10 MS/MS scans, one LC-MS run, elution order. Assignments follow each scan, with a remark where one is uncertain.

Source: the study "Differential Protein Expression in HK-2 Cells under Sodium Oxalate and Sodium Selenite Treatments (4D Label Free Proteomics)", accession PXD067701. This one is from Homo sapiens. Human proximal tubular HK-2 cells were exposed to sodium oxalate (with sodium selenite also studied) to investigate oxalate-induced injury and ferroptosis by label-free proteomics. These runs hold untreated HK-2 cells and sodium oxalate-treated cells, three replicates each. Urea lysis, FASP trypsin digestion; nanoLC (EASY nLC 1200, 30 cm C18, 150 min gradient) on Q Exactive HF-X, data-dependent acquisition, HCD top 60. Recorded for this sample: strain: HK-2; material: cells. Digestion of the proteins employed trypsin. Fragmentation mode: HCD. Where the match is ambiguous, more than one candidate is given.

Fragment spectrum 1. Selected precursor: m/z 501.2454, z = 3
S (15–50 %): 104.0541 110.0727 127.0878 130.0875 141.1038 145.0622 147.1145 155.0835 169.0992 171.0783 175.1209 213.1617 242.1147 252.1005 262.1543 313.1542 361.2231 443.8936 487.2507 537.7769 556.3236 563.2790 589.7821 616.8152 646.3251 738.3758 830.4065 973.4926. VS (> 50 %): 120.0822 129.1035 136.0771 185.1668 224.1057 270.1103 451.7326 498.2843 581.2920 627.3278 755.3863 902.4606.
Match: DGPASTAFQEHVSR
Certainty: 99%
Theoretical neutral mass: 1500.6957 Da
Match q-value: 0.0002
Neutral mass: 1500.714 Da
Residues the ladder does not order: D1-G2
Peak labels: Imm-F at 120.0822, y5 at 627.3278, y10^2 at 581.2920, y6 at 755.3863, y7 at 902.4606, y4 at 498.2843, y7^2 at 451.7326, b3 at 270.1103, y8^2 at 487.2507, a3 at 242.1147, Imm-H at 110.0727, PA-28 internal at 141.1038, y12^3 at 443.8936, y2 at 262.1543, y11^2 at 616.8152, y8 at 973.4926, b3-18 at 252.1005, y9^2 at 537.7769, y1 at 175.1209, PA internal at 169.0992, y3 at 361.2231, GP-28 internal at 127.0878, GP internal at 155.0835, GPAS internal at 313.1542, a2 at 145.0622

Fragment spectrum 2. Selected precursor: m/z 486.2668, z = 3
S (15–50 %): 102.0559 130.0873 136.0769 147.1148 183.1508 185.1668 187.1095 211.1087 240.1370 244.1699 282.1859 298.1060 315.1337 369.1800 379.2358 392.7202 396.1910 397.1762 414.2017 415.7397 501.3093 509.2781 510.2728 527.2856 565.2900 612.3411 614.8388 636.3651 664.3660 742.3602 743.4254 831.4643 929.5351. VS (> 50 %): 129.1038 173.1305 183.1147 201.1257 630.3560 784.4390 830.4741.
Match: EVGDEEALRPLTK
Certainty: 75%
Neutral mass: 1455.779 Da
Peak labels: y1-18 at 129.1038, a2 at 201.1257, y12^2 at 664.3660, y11^2 at 614.8388, a1 at 102.0559, y1 at 147.1148, b2-18 at 211.1087, y1-17 at 130.0873

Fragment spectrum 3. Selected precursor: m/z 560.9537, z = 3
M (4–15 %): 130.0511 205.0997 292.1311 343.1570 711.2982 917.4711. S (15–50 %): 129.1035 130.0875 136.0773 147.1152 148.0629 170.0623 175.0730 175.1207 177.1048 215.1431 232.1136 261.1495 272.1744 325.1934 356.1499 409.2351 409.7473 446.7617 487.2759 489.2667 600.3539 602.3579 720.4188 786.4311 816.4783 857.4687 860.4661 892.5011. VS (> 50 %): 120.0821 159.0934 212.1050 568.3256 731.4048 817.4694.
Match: DSHFSHLAWINTPR
Certainty: 90%
Theoretical neutral mass: 1679.8168 Da
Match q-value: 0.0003
Neutral mass: 1679.839 Da
Residues the ladder does not order: D1-H6, I10-T12
Peak labels: Imm-W at 159.0934, Imm-F at 120.0821, y6 at 786.4311, a2 at 175.0730, y2 at 272.1744, y1 at 175.1207, y7 at 857.4687, y5 at 600.3539, b6^2 at 356.1499, b6 at 711.2982

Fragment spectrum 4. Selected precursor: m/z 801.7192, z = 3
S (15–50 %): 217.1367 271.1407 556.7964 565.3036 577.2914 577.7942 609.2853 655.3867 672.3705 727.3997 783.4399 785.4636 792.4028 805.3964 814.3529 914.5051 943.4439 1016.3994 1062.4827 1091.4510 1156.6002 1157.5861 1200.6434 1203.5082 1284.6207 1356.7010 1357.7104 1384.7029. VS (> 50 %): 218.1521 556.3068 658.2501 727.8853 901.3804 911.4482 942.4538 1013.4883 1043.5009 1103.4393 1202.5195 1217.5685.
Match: RDVSLTIENTAVSDSGVYC(cam)C(cam)R isolated at M+1
Certainty: 90%
Theoretical neutral mass: 2401.1002 Da
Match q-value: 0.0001
Neutral mass: 2402.136 Da (M+1 peak)
Residues the ladder does not order: R1-T6, N9-T10, G16-V17, Y18-R21
Peak labels: y9 at 1103.4393, b10-18^2 at 556.3068, y10 at 1202.5195, y4 at 658.2501, y7 at 901.3804, b8 at 914.5051, b7 at 785.4636, b10^2 at 565.3036, b11 at 1200.6434, y6 at 814.3529, b10-17^2 at 556.7964, y8 at 1016.3994, b6 at 672.3705

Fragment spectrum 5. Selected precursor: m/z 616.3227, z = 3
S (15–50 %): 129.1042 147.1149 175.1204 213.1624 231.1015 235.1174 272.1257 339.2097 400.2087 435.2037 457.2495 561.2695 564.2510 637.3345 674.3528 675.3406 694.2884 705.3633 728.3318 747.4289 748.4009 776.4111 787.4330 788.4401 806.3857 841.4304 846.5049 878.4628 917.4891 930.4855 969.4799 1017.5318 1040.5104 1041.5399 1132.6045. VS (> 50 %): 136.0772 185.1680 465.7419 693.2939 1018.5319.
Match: HPMAYQLQLQAASNFK
Certainty: 35%
Neutral mass: 1845.946 Da
Peak labels: Imm-Y at 136.0772, b8 at 969.4799, b6 at 728.3318, y6 at 637.3345, y8 at 878.4628, y1-18 at 129.1042, b2 at 235.1174, y1 at 147.1149

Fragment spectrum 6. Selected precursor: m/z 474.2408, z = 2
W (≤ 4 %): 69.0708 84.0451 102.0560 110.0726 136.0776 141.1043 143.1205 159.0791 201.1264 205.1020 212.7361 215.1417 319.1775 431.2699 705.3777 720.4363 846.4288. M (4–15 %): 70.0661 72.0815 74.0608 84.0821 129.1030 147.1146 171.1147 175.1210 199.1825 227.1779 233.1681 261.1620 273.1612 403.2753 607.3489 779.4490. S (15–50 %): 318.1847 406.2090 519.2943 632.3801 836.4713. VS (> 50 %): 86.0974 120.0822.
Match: TGFNFSFK
Certainty: 30%
Neutral mass: 946.467 Da
Peak labels: Imm-F at 120.0822, y1-18 at 129.1030, a1 at 74.0608, y1 at 147.1146, Imm-K-17 at 84.0821, b2 at 159.0791, y7 at 846.4288

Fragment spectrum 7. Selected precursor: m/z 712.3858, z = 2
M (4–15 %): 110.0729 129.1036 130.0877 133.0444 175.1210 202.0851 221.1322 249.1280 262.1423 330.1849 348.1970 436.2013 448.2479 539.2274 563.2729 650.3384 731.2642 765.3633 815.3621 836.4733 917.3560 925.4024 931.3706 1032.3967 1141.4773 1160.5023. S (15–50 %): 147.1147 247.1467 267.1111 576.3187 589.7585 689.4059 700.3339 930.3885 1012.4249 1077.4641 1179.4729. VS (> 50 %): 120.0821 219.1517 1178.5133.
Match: EAYRKSSLNLDK
Certainty: 20%
Other contenders: SNFSEVTLAGLASK - 10%
The fragments do not clearly separate these candidates.
Neutral mass: 1422.757 Da
Peak labels (best match): y1 at 147.1147, y2 at 262.1423, y1-18 at 129.1036, y1-17 at 130.0877

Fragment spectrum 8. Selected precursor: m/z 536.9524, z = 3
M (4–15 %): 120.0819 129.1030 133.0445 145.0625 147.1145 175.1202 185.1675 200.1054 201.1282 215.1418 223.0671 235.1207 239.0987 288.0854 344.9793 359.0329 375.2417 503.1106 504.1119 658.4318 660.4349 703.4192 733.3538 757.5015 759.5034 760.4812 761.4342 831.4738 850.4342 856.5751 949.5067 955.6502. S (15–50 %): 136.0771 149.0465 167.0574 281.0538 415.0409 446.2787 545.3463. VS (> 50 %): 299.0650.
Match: DGDLTLYQSNTILR
Certainty: 60%
Neutral mass: 1607.835 Da
Peak labels: Imm-Y at 136.0771, y6 at 703.4192, y1 at 175.1202, a2 at 145.0625, b3 at 288.0854, y7 at 831.4738

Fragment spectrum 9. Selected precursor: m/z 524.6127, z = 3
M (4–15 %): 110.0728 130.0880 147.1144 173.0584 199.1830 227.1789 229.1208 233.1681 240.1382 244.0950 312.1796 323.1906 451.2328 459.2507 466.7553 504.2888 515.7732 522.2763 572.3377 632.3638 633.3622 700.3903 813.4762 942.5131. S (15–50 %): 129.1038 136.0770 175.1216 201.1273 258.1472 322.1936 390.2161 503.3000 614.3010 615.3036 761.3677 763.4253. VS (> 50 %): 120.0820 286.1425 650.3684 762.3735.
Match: LDQC(cam)LELQLFHR
Certainty: 99%
Theoretical neutral mass: 1570.7926 Da
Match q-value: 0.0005
Neutral mass: 1570.816 Da
Residues the ladder does not order: L1-D2, Q3-L5
Peak labels: Imm-F at 120.0820, y1 at 175.1216, a2 at 201.1273, Imm-H at 110.0728, y3 at 459.2507, y4 at 572.3377, y5 at 700.3903, b2 at 229.1208, y6 at 813.4762, y7 at 942.5131, y2 at 312.1796

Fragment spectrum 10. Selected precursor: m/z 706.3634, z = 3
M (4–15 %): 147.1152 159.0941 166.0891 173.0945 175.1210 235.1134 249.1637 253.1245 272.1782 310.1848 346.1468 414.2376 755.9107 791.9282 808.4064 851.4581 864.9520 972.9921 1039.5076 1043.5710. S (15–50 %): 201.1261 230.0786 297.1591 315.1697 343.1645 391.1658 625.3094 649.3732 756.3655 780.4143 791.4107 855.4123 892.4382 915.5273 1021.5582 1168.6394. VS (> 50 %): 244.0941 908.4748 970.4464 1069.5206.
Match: ATDTFAGLC(cam)HQLTNALVER
Certainty: 85%
Theoretical neutral mass: 2116.0371 Da
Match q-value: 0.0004
Neutral mass: 2116.068 Da
Residues the ladder does not order: A1-T2, D3-T4, G7-H10, L12-E18
Peak labels: y14^2 at 791.4107, y8 at 915.5273, y13^2 at 755.9107, y17^2 at 972.9921, y1 at 175.1210, y9 at 1043.5710, y15^2 at 864.9520, b2 at 173.0945